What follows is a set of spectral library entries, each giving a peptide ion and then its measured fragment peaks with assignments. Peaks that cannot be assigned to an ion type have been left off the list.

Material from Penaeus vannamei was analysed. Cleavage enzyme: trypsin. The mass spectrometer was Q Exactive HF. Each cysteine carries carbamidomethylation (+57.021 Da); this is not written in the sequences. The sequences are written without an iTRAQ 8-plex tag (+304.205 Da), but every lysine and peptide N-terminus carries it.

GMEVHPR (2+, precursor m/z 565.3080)
(110.0716 100) (imm. H);(112.0875 12) (imm. R-NH3);(175.1194 79) (y1);(255.1451 27) (y2-NH3);(272.1717 30) (y2)
(362.2290 14) (b1);(508.2969 17) (y4);(556.7925 14) (precursor-NH3^2);(622.3167 22) (b3);(721.3841 21) (b4)
(858.4417 14) (b5)
Assignment confidence: good, 95%

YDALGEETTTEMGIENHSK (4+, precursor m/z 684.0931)
(102.0553 36) (imm. E);(110.0716 100) (imm. H);(136.0757 36) (imm. Y);(451.3148 75) (y1);(538.3494 36) (y2)
(544.8005 22) (y7^2);(583.3008 55) (b2);(654.3362 69) (b3);(674.8434 28) (y9^2);(725.3677 23) (y10^2)
(767.4222 43) (b4);(824.4518 29) (b5);(953.4874 30) (b6);(1064.5134 20) (b7-H2O);(1082.5182 16) (b7)
Assignment confidence: firm, 99%

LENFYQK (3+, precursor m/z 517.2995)
(101.0713 5) (imm. Q);(102.0551 7) (imm. E);(136.0756 96) (imm. Y);(305.2089 25) (intact tag);(390.2982 8) (a1)
(418.2936 100) (b1);(451.3153 67) (y1);(547.3367 20) (b2);(561.3615 9) (y2-H2O);(562.3481 30) (y2-NH3)
(579.3762 18) (y2);(633.3842 19) (a3);(661.3795 64) (b3);(742.4382 9) (y3);(780.4550 15) (a4)
(808.4473 25) (b4)
Assignment confidence: firm, 99%

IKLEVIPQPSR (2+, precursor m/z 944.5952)
(101.0713 17) (imm. Q);(175.1192 100) (y1);(342.1751 27) (y3-NH3);(359.2025 19) (y3);(418.2940 72) (b1)
(567.2857 18) (y5-NH3);(584.3154 91) (y5);(697.4062 20) (y6);(735.9539 29) (y10^2);(796.4681 18) (y7)
(850.5876 15) (b2);(925.5153 21) (y8);(1038.6013 34) (y9);(1191.7997 24) (b5);(1304.8679 30) (b6)
(1470.9072 25) (y10)
Assignment confidence: firm, 99%

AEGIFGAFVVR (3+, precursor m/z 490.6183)
(175.1187 20) (y1);(257.1620 10) (y2-NH3);(274.1862 10) (y2);(276.1331 15) (internal FGA);(305.2095 9) (intact tag)
(373.2549 15) (y3);(375.2017 8) (internal GIFG);(376.2469 28) (b1);(505.2867 13) (b2);(520.3242 27) (y4)
(562.3105 100) (b3);(591.3582 17) (y5);(647.4031 15) (a4);(648.3827 81) (y6);(675.3962 37) (b4)
(795.4512 48) (y7)
Assignment confidence: firm, 99%